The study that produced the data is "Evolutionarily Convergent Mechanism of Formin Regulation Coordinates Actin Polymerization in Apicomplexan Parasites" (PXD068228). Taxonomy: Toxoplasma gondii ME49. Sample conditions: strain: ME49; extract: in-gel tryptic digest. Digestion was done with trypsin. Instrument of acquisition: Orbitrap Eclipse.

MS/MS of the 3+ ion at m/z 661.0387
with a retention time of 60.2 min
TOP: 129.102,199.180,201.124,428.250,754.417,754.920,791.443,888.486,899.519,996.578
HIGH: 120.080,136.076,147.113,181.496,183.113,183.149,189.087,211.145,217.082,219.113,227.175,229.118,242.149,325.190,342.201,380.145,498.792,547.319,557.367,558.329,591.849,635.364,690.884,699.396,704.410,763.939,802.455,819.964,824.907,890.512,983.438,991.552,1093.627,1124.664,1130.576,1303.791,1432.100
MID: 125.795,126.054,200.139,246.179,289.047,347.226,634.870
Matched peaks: y1-H2O+ 129.102; imm(Y) 136.076; y1+ 147.113; a2+ 189.087; b2+ 217.082; y2+ 246.179; internal PVQ 325.190; b3+ 380.145; internal VQTV 428.250; y9++ 498.792; y10++ 547.319; b14++ 754.417; b14++ iso1 754.920; y7+ 802.455; b8+ 888.486; y8+ 899.519; y9+ 996.578; y10+ 1093.627
Match: SEYVAKPLPPPVQTVEVK
ID confidence: near certain
Elemental formula: C92H149N21O27
Calculated monoisotopic mass: 1980.0932 Da
From protein: Microtubule associated protein SPM1 (SPM1, S8F1Y1)
Precursor neutral mass: 1980.094 Da
Order taken from the database: S1-E2, V4-L8, V12-T14, V15-E16